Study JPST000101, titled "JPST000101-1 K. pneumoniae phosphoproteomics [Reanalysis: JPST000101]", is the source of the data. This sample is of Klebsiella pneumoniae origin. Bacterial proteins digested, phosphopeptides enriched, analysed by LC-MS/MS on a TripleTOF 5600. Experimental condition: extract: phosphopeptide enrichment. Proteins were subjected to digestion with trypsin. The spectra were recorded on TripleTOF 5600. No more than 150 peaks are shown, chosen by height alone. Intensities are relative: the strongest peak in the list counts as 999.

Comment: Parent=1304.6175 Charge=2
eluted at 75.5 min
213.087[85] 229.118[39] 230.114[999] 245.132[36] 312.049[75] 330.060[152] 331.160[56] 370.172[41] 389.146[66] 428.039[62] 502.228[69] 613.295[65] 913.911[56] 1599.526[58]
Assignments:
  230.114 b3
  331.160 b4
  213.087 internal PD
First choice: TGATPDSFVSHDMTKAADGVWTWK - low, 60%
Observed mass: 2607.220 Da